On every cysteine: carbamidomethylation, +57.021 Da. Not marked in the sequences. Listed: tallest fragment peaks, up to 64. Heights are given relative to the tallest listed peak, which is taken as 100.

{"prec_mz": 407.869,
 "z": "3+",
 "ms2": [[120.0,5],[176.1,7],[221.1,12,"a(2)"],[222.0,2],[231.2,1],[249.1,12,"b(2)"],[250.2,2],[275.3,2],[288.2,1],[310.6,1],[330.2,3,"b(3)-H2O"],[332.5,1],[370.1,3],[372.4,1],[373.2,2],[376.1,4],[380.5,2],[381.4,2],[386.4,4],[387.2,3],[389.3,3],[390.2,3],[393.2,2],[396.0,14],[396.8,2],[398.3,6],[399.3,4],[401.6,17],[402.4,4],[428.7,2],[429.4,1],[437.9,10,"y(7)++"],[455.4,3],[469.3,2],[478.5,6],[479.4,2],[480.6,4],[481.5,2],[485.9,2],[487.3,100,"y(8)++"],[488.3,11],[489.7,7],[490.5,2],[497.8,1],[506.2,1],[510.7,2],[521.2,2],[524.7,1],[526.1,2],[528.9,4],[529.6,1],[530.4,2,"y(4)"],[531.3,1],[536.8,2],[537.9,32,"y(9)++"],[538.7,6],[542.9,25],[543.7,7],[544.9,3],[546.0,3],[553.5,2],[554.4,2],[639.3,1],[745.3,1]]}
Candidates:
  FTVENTM[Oxidation]HVK, probability 0.98
PTMs: oxidation on M7
Elemental formula: C53H84N14O17S
Theoretical neutral mass: 1220.5860 Da
Share of listed intensity explained: 45%
Bonds covered: 4 of 9
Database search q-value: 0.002
Precursor neutral mass: 1220.585 Da

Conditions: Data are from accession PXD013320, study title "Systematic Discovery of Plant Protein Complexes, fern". Derived from Ceratopteris richardii. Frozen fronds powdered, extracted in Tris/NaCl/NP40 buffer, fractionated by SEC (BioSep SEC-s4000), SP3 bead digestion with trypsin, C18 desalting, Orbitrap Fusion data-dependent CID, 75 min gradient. Sample details: run type: fraction series; material: frond extract; extract: native extract, size exclusion chromatography. Digestion protease: trypsin. Instrument = Orbitrap Fusion. Fragments were measured at unit resolution, so match them within 0.5 m/z.